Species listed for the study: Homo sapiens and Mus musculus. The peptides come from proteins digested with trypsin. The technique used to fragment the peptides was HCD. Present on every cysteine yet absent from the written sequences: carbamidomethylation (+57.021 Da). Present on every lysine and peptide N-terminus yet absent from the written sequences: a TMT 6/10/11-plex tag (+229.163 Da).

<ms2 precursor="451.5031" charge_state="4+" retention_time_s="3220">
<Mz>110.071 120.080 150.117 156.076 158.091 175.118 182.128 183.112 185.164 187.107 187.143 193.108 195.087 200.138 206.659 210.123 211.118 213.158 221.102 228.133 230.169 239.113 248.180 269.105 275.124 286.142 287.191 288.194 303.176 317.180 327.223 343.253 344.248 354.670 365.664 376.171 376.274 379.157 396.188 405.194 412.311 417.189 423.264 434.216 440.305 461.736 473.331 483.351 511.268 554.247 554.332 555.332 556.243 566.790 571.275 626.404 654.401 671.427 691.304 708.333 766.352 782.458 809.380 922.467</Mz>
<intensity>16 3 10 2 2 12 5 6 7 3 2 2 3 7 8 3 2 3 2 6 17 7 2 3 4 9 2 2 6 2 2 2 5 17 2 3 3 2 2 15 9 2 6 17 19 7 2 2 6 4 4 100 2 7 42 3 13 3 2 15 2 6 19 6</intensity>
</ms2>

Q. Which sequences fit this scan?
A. PIDVQVITHHMQR
Match confidence: 0.99

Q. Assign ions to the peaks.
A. immonium H = 110.071, y1-NH3 = 158.091, y1 = 175.118, int(VI-CO) = 185.164, int(VQ-CO) = 200.138, int(TH-CO) = 211.118, int(VI) = 213.158, int(TH-H2O) = 221.102, int(VQ) = 228.133, intact tag = 230.169, int(TH) = 239.113, int(HM) = 269.105, int(HH) = 275.124, y4++ = 286.142, y2 = 303.176, b1 = 327.223, y5++ = 354.670, int(THH) = 376.171, y6-H2O++ = 396.188, y6++ = 405.194, a2 = 412.311, y3-NH3 = 417.189, y3 = 434.216, b2 = 440.305, y7++ = 461.736, y8++ = 511.268, y4-NH3 = 554.247, b3 = 555.332, y9-NH3++ = 566.790, y4 = 571.275, a4 = 626.404, b4 = 654.401, y5-NH3 = 691.304, y5 = 708.333, b5 = 782.458, y6 = 809.380, y7 = 922.467

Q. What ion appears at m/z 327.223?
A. It is b1 at m/z 327.223: the first residue (P), charge 1+.

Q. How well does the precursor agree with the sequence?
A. We calculate m/z 451.5029, so the error is +0.5 ppm.